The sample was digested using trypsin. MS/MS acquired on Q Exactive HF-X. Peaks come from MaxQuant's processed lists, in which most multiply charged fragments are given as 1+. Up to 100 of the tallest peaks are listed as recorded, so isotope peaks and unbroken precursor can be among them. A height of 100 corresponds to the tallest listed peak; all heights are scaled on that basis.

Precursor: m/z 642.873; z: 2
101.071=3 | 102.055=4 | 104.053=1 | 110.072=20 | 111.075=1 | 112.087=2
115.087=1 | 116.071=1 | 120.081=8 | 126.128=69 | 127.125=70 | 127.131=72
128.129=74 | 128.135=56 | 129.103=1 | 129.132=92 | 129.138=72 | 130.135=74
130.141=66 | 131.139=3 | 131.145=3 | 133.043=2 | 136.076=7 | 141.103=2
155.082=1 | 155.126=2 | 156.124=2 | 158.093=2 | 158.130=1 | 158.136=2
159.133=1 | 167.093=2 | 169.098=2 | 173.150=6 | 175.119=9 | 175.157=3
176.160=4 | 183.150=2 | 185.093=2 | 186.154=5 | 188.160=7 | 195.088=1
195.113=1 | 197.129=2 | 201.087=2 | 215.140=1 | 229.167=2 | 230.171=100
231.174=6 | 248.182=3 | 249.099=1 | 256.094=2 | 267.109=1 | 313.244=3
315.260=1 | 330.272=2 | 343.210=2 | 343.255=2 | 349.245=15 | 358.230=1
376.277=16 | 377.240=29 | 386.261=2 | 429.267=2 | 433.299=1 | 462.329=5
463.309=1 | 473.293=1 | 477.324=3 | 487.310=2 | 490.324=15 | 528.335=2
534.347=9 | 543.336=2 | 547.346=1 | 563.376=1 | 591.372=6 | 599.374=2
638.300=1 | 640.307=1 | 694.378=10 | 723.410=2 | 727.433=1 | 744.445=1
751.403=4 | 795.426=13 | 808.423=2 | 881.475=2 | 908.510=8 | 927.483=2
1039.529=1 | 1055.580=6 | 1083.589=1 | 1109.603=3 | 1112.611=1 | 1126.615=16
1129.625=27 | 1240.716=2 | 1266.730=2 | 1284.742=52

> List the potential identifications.
[TMT6plex]-FLTC[Carbamidomethyl]GTK[TMT6plex]
How sure: 99%

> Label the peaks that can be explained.
imm(F) = 120.081, reporter = 126.128, reporter = 127.125, reporter = 127.131, reporter = 128.129, reporter = 128.135, reporter = 129.132, reporter = 129.138, reporter = 130.135, reporter = 130.141, reporter = 131.139, reporter = 131.145, imm(C(cam)) = 133.043, whole tag = 230.171, whole tag M+1 = 231.174, a1 = 349.245, y1 = 376.277, b1 = 377.240, a2 = 462.329, y2 = 477.324, b2 = 490.324, y3 = 534.347, a3 = 563.376, b3 = 591.372, y4 = 694.378, a4 = 723.410, b4 = 751.403, y5 = 795.426, b5 = 808.423, y6 = 908.510, precursor = 1284.742